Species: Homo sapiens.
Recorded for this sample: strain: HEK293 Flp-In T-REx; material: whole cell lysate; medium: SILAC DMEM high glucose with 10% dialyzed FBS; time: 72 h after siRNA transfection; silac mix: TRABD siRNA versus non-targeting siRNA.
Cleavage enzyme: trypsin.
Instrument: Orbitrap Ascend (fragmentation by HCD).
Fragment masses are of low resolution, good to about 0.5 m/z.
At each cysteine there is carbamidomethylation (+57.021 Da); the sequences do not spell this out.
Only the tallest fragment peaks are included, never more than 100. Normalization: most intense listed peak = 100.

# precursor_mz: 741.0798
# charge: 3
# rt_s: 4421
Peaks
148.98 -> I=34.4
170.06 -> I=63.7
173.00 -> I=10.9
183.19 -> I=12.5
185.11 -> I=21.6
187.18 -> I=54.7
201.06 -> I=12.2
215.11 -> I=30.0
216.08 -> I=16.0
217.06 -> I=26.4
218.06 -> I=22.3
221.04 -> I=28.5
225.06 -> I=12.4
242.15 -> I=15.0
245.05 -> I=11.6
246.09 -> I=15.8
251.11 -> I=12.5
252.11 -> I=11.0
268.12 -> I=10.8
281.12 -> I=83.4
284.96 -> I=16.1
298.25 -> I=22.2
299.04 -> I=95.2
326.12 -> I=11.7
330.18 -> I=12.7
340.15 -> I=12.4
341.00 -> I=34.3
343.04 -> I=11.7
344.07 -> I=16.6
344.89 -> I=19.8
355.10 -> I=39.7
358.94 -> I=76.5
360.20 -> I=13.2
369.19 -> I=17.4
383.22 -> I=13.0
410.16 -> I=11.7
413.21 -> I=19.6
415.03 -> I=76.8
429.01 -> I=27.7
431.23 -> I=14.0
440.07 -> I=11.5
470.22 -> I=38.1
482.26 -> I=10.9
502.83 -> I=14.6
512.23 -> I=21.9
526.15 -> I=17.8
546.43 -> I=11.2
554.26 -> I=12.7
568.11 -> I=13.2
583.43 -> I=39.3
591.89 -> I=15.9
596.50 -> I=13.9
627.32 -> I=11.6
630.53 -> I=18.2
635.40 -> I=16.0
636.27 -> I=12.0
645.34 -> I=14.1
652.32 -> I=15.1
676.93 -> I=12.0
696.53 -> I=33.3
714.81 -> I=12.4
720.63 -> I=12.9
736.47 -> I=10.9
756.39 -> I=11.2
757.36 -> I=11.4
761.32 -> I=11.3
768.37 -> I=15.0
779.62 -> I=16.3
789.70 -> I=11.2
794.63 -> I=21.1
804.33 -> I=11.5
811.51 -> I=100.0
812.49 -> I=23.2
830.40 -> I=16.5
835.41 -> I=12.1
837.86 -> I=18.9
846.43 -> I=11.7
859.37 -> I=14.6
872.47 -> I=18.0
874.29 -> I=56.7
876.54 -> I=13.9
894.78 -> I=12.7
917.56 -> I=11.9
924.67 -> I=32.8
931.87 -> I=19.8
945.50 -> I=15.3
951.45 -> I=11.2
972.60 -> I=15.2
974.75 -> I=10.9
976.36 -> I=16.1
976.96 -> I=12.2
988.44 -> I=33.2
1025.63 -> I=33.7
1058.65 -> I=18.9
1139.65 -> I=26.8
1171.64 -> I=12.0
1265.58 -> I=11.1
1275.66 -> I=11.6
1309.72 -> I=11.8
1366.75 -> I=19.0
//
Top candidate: TLESVDPLGGLNTIDILTAIR[Label:13C(6)15N(4)] - secure
Precursor mass error: -2.9 ppm
Bonds covered: 16 of 20
Protein match: Dynamin-1-like protein (DNM1L, O00429)
Taxon: Homo sapiens
Order not shown by the fragments: T1-L2, E3-S4, P7-L8, G10-L11
Annotated peaks: {"185.11": "y1+", "187.18": "a2+", "215.11": "b2+", "298.25": "y2+", "369.19": "y3+", "413.21": "b4-H2O+", "431.23": "b4+", "470.22": "y4+", "583.43": "y5+", "627.32": "b6-H2O+ or y11++", "645.34": "b6+", "696.53": "y6+", "811.51": "y7+", "812.49": "y7+ iso1", "846.43": "y16++", "876.54": "b17++", "924.67": "y8+", "951.45": "b10-H2O+", "1025.63": "y9+", "1139.65": "y10+", "1309.72": "y12+", "1366.75": "y13+"}